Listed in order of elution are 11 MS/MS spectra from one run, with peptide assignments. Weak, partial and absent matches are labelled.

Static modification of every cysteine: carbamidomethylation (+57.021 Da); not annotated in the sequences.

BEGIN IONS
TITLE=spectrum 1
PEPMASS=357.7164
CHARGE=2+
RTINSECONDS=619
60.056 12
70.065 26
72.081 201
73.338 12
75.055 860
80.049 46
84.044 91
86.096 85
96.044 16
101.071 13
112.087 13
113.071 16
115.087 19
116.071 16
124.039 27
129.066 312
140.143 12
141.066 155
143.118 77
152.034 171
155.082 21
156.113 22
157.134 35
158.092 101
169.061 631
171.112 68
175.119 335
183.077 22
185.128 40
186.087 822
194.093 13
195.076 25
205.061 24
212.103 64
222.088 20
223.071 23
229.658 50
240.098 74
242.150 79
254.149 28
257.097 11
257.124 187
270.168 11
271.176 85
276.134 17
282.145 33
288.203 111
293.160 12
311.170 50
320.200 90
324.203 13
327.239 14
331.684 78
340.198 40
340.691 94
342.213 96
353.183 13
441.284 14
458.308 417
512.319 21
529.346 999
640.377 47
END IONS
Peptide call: no peptide assigned

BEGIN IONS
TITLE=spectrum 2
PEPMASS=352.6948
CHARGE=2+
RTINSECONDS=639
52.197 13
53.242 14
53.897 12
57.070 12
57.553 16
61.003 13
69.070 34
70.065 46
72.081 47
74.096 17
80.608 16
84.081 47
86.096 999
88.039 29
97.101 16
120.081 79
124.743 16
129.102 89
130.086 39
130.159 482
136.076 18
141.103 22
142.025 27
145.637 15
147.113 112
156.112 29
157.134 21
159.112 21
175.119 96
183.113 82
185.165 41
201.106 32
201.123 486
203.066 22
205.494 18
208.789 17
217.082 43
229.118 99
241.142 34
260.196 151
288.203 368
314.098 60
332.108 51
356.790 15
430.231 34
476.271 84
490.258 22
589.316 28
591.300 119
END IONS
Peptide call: not identified

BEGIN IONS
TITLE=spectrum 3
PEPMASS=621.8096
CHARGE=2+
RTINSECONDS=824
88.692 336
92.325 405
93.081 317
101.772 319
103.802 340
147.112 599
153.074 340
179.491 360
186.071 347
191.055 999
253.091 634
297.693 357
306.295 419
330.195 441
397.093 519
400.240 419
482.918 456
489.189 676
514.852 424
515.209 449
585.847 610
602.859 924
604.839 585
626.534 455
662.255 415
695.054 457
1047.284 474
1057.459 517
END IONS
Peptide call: not identified

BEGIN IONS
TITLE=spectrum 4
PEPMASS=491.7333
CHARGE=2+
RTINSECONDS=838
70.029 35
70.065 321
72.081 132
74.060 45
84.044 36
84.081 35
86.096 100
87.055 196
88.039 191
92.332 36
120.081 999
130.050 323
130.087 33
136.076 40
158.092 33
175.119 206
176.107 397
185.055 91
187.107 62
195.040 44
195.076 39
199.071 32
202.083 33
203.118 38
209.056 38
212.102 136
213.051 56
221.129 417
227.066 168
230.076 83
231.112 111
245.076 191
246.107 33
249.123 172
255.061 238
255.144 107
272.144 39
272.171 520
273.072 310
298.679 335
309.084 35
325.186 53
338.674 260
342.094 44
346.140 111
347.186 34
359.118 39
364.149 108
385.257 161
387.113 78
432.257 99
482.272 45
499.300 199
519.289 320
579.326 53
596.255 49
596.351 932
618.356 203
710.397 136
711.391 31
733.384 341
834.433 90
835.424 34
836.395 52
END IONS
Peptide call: none found
Seems to contain ions of: FTDVSGTVR, charge 2, m/z 491.25; its peaks: 175.119 [y1], 249.123 [b2], 364.149 [b3], 432.257 [y4], 519.289 [y5], 618.356 [y6], 733.384 [y7], 834.433 [y8]

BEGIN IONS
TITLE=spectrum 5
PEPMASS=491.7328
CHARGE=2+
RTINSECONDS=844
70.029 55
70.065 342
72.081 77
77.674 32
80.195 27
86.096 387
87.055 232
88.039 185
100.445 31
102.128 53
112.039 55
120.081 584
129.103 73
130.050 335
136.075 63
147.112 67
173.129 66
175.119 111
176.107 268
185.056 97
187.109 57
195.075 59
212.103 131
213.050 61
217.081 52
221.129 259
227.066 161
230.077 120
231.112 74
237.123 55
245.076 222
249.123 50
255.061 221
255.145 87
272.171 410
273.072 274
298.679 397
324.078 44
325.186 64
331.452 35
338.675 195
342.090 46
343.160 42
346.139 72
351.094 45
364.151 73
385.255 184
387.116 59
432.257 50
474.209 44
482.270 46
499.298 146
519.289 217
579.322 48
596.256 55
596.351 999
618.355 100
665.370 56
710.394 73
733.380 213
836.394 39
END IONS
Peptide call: no reliable match
Seems to contain ions of: FTDVSGTVR, charge 2, m/z 491.25; its peaks: 175.119 [y1], 249.123 [b2], 364.151 [b3], 432.257 [y4], 519.289 [y5], 618.355 [y6], 733.380 [y7]

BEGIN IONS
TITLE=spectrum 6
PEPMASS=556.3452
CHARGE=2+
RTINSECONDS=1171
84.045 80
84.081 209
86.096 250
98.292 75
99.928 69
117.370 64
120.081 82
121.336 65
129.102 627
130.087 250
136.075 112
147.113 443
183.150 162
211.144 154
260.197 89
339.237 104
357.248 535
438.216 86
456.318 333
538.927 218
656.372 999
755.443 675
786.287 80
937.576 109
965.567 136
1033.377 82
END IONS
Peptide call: none found

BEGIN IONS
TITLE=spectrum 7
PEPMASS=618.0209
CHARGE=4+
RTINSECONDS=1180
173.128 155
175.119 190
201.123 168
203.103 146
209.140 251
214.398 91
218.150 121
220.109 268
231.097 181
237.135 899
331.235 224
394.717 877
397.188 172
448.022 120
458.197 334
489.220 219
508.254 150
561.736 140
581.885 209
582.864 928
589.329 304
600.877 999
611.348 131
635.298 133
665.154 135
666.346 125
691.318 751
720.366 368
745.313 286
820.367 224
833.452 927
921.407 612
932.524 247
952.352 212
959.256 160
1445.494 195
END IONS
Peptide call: none found

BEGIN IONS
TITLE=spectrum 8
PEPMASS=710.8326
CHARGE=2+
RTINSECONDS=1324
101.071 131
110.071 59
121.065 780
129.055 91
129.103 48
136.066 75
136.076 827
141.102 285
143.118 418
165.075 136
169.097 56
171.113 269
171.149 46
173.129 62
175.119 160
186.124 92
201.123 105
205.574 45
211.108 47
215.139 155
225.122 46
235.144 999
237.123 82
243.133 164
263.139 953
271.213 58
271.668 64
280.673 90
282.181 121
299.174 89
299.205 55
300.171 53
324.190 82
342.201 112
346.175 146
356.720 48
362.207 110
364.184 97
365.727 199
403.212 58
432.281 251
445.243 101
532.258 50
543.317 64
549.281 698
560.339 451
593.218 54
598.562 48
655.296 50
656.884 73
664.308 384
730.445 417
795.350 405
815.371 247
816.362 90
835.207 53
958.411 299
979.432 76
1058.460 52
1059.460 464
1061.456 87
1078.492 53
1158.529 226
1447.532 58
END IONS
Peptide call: unidentified

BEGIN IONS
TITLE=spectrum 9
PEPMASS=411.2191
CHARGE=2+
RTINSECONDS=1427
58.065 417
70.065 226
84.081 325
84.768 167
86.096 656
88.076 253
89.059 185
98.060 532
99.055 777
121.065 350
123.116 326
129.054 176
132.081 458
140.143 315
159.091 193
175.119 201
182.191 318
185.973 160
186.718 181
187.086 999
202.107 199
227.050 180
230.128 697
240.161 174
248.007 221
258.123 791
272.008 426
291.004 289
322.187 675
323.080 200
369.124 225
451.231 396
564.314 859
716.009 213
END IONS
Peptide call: no confident match

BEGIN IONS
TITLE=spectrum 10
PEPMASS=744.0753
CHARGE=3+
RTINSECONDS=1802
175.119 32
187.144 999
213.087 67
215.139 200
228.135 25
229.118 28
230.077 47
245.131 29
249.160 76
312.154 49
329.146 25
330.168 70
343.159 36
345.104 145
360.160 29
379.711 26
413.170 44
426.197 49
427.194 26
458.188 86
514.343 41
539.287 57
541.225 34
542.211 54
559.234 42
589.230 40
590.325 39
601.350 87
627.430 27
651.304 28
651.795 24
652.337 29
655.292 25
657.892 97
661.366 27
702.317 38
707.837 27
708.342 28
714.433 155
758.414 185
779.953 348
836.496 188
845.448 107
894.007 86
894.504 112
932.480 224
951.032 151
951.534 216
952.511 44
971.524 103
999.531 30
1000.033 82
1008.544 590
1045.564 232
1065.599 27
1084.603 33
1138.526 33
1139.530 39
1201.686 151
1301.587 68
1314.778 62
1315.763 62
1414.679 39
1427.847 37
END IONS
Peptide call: none found

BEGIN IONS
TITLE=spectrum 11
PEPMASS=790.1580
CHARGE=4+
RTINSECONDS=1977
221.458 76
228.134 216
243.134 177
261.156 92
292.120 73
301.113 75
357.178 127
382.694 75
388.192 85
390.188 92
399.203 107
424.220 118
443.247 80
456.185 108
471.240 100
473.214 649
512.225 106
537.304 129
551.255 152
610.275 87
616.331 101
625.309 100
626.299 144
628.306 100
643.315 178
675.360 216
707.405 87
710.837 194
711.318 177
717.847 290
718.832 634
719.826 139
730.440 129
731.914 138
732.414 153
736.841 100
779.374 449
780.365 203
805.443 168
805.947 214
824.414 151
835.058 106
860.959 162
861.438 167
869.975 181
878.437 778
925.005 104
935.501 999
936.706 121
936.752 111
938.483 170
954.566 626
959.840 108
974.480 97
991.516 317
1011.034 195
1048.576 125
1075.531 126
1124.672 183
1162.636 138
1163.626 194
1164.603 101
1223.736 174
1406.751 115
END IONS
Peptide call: no reliable match

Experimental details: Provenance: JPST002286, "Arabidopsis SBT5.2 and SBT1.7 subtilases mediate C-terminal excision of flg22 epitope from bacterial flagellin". Experimental condition: organism: Arabidopsis thaliana; strain: Columbia; material: native 2D gel piece of submerged culture medium; genotype: wild type; medium: B5 liquid medium with 1% sucrose; extract: in-gel Lys-C/trypsin digest. The proteins were cleaved with trypsin. Spectra were recorded on Q Exactive using HCD fragmentation.